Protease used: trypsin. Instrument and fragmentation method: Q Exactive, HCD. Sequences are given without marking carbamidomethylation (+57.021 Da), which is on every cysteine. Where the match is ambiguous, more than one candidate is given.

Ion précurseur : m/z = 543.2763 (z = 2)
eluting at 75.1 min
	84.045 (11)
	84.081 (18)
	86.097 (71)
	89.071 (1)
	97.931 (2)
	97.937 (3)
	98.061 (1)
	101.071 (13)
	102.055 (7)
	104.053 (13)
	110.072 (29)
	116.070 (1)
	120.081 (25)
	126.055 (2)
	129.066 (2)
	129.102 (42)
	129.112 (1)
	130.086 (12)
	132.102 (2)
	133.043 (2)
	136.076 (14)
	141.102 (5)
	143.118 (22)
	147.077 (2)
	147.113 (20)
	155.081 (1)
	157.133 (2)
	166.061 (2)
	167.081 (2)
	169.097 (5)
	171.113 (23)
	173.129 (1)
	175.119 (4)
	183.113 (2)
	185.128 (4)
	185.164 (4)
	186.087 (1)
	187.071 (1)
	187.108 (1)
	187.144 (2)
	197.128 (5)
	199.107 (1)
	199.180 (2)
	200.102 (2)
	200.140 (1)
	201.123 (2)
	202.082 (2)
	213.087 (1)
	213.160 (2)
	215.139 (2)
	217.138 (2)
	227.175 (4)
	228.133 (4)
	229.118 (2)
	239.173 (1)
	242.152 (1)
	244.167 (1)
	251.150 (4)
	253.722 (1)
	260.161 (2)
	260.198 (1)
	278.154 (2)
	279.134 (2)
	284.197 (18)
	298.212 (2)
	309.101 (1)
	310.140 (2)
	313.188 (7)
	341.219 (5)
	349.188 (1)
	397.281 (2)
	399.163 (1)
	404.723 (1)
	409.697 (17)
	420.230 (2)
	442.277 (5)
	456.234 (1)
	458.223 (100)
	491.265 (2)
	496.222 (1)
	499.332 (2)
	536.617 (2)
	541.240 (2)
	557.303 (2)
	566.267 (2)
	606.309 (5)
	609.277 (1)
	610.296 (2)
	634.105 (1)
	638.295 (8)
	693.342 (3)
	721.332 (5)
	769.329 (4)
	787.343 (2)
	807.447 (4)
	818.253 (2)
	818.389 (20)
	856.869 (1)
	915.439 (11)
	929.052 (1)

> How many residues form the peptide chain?
Peptide length = 10 residues.

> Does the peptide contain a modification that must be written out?
No, none to report.

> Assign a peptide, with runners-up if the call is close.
{"VAPPDWAAMK": "99%"}

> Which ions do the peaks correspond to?
y(8) 2+: 458.223
y(1)-H2O: 129.102
b(2): 171.113
a(2): 143.118
y(7): 818.389
y(1): 147.113
Imm-K-NH3: 84.081
y(7) 2+: 409.697
Imm-M: 104.053
y(1)-NH3: 130.086
y(8): 915.439
internal PPDWAA: 638.295
y(5): 606.309
y(6): 721.332
internal PDWAA: 541.240
internal PPD: 310.140
y(2): 278.154
y(4): 420.230
internal PDW: 399.163
internal PPDW: 496.222
y(3): 349.188

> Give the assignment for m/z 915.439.
The ion y(8) accounts for m/z 915.439: the last 8 residues (PPDWAAMK), charge 1+.

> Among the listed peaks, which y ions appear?
y1, y2, y3, y4, y5, y6, y7 and y8.

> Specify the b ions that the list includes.
b2.